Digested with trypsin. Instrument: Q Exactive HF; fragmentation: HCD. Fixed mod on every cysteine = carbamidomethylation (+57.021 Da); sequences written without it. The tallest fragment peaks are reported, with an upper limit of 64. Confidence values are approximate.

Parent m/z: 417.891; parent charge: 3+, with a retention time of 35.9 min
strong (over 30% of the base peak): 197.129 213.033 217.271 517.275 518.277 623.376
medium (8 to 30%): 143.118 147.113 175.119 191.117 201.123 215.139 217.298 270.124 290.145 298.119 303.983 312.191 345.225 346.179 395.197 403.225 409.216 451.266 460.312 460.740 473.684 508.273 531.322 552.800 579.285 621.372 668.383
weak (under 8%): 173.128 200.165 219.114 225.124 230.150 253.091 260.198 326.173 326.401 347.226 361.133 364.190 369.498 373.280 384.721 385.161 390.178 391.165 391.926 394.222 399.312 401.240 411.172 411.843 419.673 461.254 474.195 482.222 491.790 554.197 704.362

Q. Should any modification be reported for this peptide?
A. No modifications to list.

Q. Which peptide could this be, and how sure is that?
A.
#1 FAIDHHSGVLR (confident)

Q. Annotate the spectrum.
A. 175.119 y1, 191.117 a2, 219.114 b2, 394.222 y7-H2O++, 403.225 y7++, 460.740 y8++, 508.273 y9-H2O++, 517.275 y9++, 531.322 y5, 552.800 y10++, 668.383 y6

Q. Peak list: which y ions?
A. y1, y5, y6, y7, y8, y9 and y10.

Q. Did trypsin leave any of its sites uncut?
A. There are none.

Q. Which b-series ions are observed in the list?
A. b2.

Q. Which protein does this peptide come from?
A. Cadherin-related family member 1a (cdhr1a, Q6B3P0), residues 187 to 197.